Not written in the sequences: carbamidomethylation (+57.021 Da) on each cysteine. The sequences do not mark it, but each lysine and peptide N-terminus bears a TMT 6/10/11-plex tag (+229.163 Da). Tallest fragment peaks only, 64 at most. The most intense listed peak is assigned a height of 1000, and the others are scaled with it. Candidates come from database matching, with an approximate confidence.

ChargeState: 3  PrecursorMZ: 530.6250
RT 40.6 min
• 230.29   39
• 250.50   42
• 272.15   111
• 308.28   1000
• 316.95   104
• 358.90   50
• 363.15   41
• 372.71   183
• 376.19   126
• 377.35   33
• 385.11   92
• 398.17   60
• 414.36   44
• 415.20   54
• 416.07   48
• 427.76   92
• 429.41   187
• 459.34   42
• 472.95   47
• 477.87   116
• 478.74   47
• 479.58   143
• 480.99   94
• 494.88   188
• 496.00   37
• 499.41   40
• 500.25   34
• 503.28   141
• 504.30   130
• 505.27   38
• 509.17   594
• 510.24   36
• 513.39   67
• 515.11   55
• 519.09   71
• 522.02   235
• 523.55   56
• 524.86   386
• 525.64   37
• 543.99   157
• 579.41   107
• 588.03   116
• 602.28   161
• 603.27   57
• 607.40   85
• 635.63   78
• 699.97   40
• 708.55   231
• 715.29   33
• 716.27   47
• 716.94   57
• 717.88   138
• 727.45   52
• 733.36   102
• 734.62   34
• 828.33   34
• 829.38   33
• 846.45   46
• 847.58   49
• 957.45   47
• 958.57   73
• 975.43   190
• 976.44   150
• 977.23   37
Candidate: RNDELMVSLQR - secure
Molecular formula: C63[13C]4H117N20[15N]O21S
Theoretical neutral mass: 1588.8558 Da
Error: -1.7 ppm
Intensity explained: 45%
Marked peaks:
503.28 → y4
602.28 → y5
733.36 → y6
846.45 → y7
975.43 → y8
308.28 → b3^2
372.71 → b4^2
429.41 → b5^2
494.88 → b6^2
588.03 → b8^2
708.55 → b10^2
398.17 → y3-18
524.86 → precursor-18^3
603.27 → y5 M+1
976.44 → y8 M+1

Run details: The study's record names Homo sapiens and Mus musculus. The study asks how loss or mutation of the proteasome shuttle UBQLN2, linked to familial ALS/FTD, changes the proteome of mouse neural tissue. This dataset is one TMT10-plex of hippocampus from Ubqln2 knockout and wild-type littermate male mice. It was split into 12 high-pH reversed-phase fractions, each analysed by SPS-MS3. Conditions of this sample: material: hippocampus; tmt channels: Ubqln2 knockout and wild type littermates mixed; method: TMT10-plex SPS-MS3, Orbitrap Fusion; fraction: 2. Proteolytic enzyme: trypsin. Which fragmentation method? CID. Expect fragment mass errors of up to 0.5 m/z.